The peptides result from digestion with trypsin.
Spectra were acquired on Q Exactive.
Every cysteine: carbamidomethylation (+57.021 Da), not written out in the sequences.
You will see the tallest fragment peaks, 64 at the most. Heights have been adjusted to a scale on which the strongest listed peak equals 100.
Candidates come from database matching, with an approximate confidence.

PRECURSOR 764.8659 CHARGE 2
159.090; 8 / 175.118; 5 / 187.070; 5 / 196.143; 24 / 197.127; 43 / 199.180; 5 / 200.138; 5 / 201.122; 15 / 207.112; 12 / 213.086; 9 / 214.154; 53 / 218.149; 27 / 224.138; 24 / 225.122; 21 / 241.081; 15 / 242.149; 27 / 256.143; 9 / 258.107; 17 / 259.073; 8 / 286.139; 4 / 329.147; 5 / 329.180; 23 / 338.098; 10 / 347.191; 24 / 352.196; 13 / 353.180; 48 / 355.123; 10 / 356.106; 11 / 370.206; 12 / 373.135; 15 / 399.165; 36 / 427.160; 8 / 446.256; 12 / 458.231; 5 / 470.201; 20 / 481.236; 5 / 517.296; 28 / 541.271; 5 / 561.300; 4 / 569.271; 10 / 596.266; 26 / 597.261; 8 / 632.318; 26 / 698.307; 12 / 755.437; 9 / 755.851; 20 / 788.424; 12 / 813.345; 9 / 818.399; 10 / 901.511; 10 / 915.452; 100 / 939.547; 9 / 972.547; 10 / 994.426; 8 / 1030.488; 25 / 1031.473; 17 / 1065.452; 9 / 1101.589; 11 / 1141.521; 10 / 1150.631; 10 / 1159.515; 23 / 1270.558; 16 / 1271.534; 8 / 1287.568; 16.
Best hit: QLQEDPWDAVEAK 0.99
Modifications: none
Molecular formula: C67H101N17O24
Matched intensity: 73%
Bond coverage: 10 of 12
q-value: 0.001
Precursor neutral mass: 1527.717 Da
Residues whose order the peaks leave open: Q1-L2, A12-K13
Peak identities: y8 = 915.45, a2 = 214.15, b3-17 = 353.18, internal-DPW = 399.17, y5 = 517.30, b2 = 242.15, y2 = 218.15, y6 = 632.32, b5-18 = 596.27, y9 = 1030.49, b2-18 = 224.14, y3 = 347.19, y3-18 = 329.18, y10 = 1159.52, b2-17 = 225.12, internal-PWDA = 470.20, parent-18(2+) = 755.85, internal-QE = 258.11, y11-17 = 1270.56, y11 = 1287.57, internal-QED = 373.14, y2-17 = 201.12, b3-18 = 352.20, internal-PWDAVE = 698.31, y4 = 446.26, b3 = 370.21, internal-QED-18 = 355.12, y7 = 818.40, internal-PWDAV = 569.27, b9-18 = 1065.45, internal-DP = 213.09, imm. W = 159.09, b8-18 = 994.43, y2-18 = 200.14, y8(2+) = 458.23, internal-DA = 187.07, b4-18 = 481.24, internal-DAV = 286.14